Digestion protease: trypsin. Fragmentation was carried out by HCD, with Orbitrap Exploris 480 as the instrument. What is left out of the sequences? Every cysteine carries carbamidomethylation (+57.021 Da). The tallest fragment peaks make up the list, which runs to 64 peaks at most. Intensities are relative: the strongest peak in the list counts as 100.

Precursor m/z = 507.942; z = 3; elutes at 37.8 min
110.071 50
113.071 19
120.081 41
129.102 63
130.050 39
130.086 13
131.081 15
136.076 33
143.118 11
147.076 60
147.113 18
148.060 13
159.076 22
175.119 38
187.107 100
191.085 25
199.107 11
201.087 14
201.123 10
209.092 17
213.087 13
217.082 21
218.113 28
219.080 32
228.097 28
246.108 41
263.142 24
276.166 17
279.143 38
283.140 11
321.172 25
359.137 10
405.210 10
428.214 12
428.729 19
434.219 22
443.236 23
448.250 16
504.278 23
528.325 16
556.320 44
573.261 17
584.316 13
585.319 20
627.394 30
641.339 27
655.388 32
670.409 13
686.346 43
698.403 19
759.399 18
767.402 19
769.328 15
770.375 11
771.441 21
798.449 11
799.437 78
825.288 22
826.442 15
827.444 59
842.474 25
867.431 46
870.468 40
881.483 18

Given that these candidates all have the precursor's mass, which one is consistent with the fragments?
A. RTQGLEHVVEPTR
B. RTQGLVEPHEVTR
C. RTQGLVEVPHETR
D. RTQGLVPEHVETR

Answer: D

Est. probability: 99%
Peak annotations: 110.071: immonium H, 867.431: y7, 556.320: b5, 175.119: y1, 655.388: b6, 627.394: a6, 641.339: y5, 321.172: y5++, 443.236: b4, 504.278: y4, 434.219: y7++, 881.483: b8, 276.166: y2, 528.325: a5, 770.375: y6, 405.210: y3